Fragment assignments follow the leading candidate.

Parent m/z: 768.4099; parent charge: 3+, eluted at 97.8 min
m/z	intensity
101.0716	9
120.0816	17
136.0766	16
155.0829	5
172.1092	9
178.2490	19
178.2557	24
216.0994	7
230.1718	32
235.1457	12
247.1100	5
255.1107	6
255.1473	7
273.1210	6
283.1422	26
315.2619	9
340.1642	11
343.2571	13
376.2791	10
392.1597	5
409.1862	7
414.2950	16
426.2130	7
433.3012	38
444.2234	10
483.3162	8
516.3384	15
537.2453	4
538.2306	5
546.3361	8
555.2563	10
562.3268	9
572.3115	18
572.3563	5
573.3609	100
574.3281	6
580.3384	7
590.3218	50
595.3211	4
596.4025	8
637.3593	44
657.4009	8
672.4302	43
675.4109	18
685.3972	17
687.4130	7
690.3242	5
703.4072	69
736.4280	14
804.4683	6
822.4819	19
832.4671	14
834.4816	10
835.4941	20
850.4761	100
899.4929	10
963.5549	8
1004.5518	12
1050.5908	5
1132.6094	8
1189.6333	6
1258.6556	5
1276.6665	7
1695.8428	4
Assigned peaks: nothing assigned
Likeliest peptide: no reliable match
Measured neutral mass: 2302.208 Da

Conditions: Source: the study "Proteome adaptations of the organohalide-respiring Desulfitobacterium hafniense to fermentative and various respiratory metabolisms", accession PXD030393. Origin (species): Desulfitobacterium hafniense DCB-2. Sample details: strain: DCB-2; material: cells; extract: OFF-Gel peptide fraction; fraction: 11. Proteins were digested with trypsin. The mass spectrometer used was Orbitrap Fusion Lumos, with HCD as the fragmentation method.